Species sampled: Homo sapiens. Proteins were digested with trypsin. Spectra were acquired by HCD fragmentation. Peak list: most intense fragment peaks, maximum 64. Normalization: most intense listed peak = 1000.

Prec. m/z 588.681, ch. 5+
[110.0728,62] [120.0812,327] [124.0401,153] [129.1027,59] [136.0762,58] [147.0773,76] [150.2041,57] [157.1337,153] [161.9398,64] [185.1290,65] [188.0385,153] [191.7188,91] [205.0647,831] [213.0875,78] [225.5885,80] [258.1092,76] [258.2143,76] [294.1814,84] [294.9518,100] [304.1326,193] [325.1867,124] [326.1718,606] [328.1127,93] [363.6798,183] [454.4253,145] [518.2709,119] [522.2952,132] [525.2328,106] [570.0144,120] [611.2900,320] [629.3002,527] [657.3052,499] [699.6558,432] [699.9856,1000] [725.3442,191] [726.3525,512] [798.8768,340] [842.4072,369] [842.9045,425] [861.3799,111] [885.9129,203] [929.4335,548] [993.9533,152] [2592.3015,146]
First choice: GM[Oxidation]VPLDPVQESSSFDLHHEATQSHFK [confident, 99%]
Molecular formula: C128H191N35O43S | Bond coverage: 13 of 25 | Organism: Homo sapiens | Measured neutral mass: 2938.369 Da | Stretches of unproven order: G1-M2, P4-D6, V8-Q9, D15-L16, H17-Q22, S23-H24, F25-K26
Assigned peaks:
m/z 110.0728: immonium H
m/z 120.0812: immonium F
m/z 129.1027: y(1)-H2O
m/z 205.0647: b(2)
m/z 213.0875: internal-DP
m/z 258.1092: internal-QE
m/z 294.1814: y(2)
m/z 304.1326: b(3)
m/z 325.1867: internal-PVQ
m/z 326.1718: internal-PLD
m/z 518.2709: y(4)
m/z 522.2952: internal-PLDPV
m/z 611.2900: y(10)++
m/z 629.3002: b(6)
m/z 725.3442: y(12)++
m/z 726.3525: b(7)
m/z 798.8768: y(13)++
m/z 842.4072: y(14)++
m/z 842.9045: y(14)++ 13C
m/z 885.9129: y(15)++
m/z 929.4335: y(16)++
m/z 993.9533: y(17)++